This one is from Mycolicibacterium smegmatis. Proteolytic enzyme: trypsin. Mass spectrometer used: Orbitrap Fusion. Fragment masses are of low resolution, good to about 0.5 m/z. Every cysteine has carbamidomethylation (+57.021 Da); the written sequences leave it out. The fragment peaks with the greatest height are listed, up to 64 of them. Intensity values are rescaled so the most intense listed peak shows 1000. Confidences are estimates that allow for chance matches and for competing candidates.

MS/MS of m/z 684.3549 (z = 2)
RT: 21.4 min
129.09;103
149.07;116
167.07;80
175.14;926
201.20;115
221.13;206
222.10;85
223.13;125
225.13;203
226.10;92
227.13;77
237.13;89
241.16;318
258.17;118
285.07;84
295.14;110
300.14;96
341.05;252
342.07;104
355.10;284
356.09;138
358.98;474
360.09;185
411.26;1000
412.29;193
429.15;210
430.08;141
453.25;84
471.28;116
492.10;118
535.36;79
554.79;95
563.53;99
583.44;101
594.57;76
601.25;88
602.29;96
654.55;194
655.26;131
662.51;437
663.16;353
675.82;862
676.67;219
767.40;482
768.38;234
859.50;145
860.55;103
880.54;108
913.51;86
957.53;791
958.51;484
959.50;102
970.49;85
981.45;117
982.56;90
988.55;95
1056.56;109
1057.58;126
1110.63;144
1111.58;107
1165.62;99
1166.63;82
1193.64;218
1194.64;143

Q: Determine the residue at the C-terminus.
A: It is arginine (R).

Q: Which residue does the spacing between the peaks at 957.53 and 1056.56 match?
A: That is a gap of 99.03, so it matches valine (V) (residue mass 99.07).

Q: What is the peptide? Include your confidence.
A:
1) TRETLPSGDVHR, secure, 99%

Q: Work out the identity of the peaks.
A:
mz,ion
175.14,y1
241.16,b2-NH3
258.17,b2
295.14,y2-NH3
411.26,y3
412.29,y3 M+1
471.28,b4-NH3
583.44,b5-H2O or y5
601.25,b5
675.82,parent-H2O^2
767.40,y7
880.54,y8
957.53,b9
958.51,b9 M+1
981.45,y9
982.56,y9 M+1
1056.56,b10
1110.63,y10
1111.58,y10 M+1
1165.62,a11
1193.64,b11
1194.64,b11 M+1

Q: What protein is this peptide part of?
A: isochorismate synthase (entC, I7G5C0), residues 85 to 96; number of other genes with the same peptide: 1.

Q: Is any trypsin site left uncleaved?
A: n = 1; after R2.